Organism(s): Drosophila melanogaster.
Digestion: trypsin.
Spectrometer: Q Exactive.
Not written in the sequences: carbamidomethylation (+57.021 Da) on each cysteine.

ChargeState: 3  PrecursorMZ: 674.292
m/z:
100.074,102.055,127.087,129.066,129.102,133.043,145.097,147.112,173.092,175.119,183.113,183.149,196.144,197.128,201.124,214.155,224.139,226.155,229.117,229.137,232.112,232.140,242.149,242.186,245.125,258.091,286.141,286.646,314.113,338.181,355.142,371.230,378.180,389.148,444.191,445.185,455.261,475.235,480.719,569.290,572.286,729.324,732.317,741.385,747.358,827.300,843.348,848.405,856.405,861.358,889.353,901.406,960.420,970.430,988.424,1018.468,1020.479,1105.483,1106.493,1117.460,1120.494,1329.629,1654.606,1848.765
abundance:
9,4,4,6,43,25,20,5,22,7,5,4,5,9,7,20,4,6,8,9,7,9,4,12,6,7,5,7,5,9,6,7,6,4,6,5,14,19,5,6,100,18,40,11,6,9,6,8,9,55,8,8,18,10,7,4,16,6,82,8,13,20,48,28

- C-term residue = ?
  Lysine, written K.

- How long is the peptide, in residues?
  17 residues long.

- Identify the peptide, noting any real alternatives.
  ATPKDDLCCVECPPCAK (secure)

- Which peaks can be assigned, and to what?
  572.286 -> y5, 861.358 -> y7, 129.102 -> y1-H2O, 732.317 -> y6, 1848.765 -> y15, 133.043 -> imm. C(cam), 173.092 -> b2, 145.097 -> a2, 475.235 -> y4, 729.324 -> internal PKDDLC, 960.420 -> y8, 741.385 -> b7, 901.406 -> b8, 201.124 -> y2-NH3, 286.646 -> y5++, 843.348 -> y7-H2O, 569.290 -> internal PKDDL, 378.180 -> y3, 355.142 -> internal CPP, 147.112 -> y1, 480.719 -> y8++, 102.055 -> imm. E, 389.148 -> internal DLC, 242.149 -> a3